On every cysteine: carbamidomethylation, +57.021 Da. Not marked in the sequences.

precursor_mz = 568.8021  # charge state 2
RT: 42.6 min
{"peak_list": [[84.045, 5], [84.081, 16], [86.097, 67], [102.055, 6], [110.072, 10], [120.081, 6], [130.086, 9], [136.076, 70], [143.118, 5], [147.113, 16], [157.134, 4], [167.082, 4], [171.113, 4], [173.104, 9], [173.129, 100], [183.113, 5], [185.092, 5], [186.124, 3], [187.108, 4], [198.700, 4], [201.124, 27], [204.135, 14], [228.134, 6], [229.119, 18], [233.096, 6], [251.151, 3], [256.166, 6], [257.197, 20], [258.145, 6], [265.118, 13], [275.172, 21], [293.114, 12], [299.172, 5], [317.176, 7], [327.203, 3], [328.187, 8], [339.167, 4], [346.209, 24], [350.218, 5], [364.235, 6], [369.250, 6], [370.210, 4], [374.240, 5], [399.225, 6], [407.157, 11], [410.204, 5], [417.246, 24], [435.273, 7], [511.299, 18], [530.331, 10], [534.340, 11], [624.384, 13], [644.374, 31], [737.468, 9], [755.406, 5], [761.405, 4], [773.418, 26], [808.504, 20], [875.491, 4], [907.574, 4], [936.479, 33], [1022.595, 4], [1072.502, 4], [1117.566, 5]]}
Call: SLYENLAAAGK (prob. 99%)
PTMs: none
Molecular formula: C50H81N13O17
Theoretical neutral mass: 1135.5873 Da
Precursor mass error: +2.0 ppm
Matched intensity: 70%
Cleavages seen: 9 of 10
Protein match: Tetratricopeptide repeat protein (FUT82_16305, A0A0B7H1E2)
Protein positions: 300-310
Neutral mass: 1135.590 Da
Residues the ladder does not order: S1-L2
Ion assignments: 84.05 imm(E-H2O); 84.08 imm(K-NH3); 86.10 imm(L/I); 102.06 imm(E); 130.09 y1-NH3; 136.08 imm(Y); 147.11 y1; 173.13 a2; 183.11 b2-H2O; 186.12 y2-H2O; 187.11 y2-NH3; 201.12 b2; 204.14 y2; 228.13 internal-NL; 256.17 internal-LAA; 258.15 y3-NH3; 265.12 internal-YE-CO; 275.17 y3; 293.11 internal-YE; 299.17 internal-NLA; 327.20 internal-LAAA; 346.21 y4; 370.21 internal-NLAA; 407.16 internal-YEN; 417.25 y5; 530.33 y6; 644.37 y7; 755.41 y8-H2O; 773.42 y8; 936.48 y9
Likely co-fragmented peptide: LDVAIIHVQK/2 at m/z 568.35, with 229.12 b2; 328.19 b3; 374.24 y3; 399.23 b4; 511.30 y4; 624.38 y5; 737.47 y6; 808.50 y7; 907.57 y8; 1022.60 y9

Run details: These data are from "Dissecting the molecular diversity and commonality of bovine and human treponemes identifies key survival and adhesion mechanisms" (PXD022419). Enzyme: trypsin. Instrument | Q Exactive.